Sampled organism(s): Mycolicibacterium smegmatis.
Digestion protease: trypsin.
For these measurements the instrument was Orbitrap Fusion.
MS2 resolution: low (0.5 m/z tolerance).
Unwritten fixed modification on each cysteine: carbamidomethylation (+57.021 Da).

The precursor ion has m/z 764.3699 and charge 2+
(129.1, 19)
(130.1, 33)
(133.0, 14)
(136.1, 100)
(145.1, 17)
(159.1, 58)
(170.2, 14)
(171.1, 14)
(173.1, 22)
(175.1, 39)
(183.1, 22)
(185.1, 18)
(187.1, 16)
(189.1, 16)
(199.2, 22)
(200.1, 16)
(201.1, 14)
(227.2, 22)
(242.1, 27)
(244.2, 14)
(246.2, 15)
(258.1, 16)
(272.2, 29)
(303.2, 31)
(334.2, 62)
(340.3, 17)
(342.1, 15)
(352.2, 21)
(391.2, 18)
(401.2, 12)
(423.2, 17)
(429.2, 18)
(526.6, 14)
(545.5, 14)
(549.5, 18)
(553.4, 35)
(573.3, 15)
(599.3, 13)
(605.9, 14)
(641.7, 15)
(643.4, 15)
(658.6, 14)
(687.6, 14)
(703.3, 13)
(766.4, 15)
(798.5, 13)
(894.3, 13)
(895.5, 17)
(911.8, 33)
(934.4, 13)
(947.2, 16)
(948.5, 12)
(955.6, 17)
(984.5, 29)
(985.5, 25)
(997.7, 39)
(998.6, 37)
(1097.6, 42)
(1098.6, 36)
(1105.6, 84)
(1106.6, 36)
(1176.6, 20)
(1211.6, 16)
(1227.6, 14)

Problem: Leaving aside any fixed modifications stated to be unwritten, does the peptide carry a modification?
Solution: No.

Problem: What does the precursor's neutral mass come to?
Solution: Mass (neutral) 1526.725 Da, computed as (m/z − 1.00728) × 2.

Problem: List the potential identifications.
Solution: STYAPLELFDTDR (99%)

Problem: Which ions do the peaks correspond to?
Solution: 136.1 immonium Y, 1105.6 y9, 334.2 b3-18, 175.1 y1, 1106.6 y9 13C, 553.4 y9^2+, 272.2 y2-18, 352.2 b3, 1176.6 y10, 391.2 y3, 895.5 y7, 423.2 b4, 189.1 b2, 766.4 y6, 171.1 b2-18

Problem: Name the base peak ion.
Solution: m/z 136.1 represents immonium Y, namely the immonium ion of tyrosine.

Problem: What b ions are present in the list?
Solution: b2, b3 and b4.

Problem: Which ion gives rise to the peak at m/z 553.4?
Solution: m/z 553.4 corresponds to y9^2+, i.e. the last 9 residues (PLELFDTDR), charge 2+.